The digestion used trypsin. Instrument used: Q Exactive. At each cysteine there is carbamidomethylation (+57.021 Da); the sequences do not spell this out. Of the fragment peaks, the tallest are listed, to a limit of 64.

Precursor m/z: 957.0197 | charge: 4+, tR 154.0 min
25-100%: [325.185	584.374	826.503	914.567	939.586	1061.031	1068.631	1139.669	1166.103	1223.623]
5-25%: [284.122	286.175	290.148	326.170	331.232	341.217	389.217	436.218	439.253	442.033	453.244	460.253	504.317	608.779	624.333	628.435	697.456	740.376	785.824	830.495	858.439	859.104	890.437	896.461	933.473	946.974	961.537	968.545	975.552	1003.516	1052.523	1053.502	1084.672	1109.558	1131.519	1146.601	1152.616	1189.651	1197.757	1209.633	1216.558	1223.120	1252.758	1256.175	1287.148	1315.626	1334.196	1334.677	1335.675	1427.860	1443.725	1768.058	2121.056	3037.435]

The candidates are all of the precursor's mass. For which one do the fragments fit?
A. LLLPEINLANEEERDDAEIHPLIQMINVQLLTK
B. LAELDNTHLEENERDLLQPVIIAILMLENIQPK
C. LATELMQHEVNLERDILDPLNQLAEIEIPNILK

LATELMQHEVNLERDILDPLNQLAEIEIPNILK (C).

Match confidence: 99%
Assigned peaks: b3+ at 286.175; int. PLN at 325.185; int. LDP at 326.170; int. NIL at 341.217; int. ILDP at 439.253; int. PLNQ at 453.244; y5+ at 584.374; y6+ at 697.456; y7+ at 826.503; b22+++ at 858.439; b15++ at 890.437; y8+ at 939.586; b16++ at 946.974; b17++ at 1003.516; b18-NH3++ at 1052.523; b9+ at 1053.502; b18++ at 1061.031; y9+ at 1068.631; b19++ at 1109.558; y10+ at 1139.669; b20++ at 1166.103; b21++ at 1223.120; b21++ isotope at 1223.623; y11+ at 1252.758; b22++ at 1287.148; b23-H2O++ at 1334.677; b25++ at 1443.725; b18+ at 2121.056